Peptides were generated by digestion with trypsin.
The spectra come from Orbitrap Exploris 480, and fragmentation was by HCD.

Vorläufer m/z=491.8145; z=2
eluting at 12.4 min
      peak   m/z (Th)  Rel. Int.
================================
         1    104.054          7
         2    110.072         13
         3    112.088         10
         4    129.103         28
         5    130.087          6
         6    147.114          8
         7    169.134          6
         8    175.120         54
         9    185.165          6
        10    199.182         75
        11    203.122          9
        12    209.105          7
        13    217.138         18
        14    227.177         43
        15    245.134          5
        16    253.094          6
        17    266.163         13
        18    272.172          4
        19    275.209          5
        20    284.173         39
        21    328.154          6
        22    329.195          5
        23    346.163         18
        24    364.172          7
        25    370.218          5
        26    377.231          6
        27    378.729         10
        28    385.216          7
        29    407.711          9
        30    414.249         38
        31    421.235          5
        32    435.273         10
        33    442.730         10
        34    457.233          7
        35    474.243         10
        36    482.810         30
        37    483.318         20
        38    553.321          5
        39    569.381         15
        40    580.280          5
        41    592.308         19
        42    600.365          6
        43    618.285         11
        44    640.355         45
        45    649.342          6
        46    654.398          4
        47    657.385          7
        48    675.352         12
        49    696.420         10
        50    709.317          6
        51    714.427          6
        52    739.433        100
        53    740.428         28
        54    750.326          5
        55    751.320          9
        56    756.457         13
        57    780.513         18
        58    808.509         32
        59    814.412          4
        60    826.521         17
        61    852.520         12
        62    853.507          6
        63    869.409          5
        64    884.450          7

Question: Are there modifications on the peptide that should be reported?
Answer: No, there is none to report.

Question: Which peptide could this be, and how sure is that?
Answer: LIVSRPAAR
Estimated confidence: 0.98

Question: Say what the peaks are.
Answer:
112.09 → Imm-R-NH3
175.12 → y1
199.18 → a2
227.18 → b2
329.20 → y6(2+)
370.22 → y7-NH3(2+)
378.73 → y7(2+)
414.25 → y4
435.27 → y8(2+)
482.81 → parent-H2O(2+)
553.32 → y5-NH3
569.38 → b5
640.36 → y6-NH3
657.39 → y6
756.46 → y7
780.51 → a8
808.51 → b8

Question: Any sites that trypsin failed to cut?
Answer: No.

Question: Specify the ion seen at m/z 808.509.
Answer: Peak at m/z 808.509, assigned b8: the first 8 residues (LIVSRPAA), charge 1+.

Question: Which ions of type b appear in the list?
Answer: b2, b5 and b8.

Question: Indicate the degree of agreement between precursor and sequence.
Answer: Theory gives m/z 491.8115; the error is then +6.2 ppm.